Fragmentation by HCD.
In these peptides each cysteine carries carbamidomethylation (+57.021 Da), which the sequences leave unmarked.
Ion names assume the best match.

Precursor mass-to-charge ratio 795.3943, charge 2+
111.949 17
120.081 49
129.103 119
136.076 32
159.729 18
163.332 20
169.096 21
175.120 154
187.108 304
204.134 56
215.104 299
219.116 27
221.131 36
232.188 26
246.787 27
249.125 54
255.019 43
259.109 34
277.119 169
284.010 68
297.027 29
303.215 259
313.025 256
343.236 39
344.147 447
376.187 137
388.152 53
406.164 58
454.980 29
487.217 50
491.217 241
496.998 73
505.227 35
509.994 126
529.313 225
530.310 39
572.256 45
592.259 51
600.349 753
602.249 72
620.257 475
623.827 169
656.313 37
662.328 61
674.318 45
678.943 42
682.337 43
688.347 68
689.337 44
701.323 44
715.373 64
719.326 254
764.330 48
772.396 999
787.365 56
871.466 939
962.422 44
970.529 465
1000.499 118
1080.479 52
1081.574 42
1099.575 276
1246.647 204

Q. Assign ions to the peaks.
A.
Imm-F: 120.081
a2: 187.108
b2: 215.104
internal-EF-28: 249.125
internal-EF-18: 259.109
internal-EF: 277.119
b3: 344.147
internal-VEF: 376.187
internal-EFE-18: 388.152
internal-EFE: 406.164
b4: 491.217
y5: 529.313
y6: 600.349
b5-18: 602.249
b5: 620.257
y12^2: 623.827
y13^2: 688.347
b6-18: 701.323
y7: 715.373
b6: 719.326
y8: 772.396
y9: 871.466
y10: 970.529
y11-18: 1081.574
y11: 1099.575
y12: 1246.647

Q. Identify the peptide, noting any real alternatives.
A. {"DVEFEVVGDAPEKVG": 0.98}

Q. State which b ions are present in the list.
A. b2, b3, b4, b5 and b6.

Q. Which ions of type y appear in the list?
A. y5, y6, y7, y8, y9, y10, y11, y12 and y13.

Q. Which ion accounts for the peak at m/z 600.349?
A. The ion at m/z 600.349 is y6, corresponding to the last 6 residues (APEKVG), charge 1+.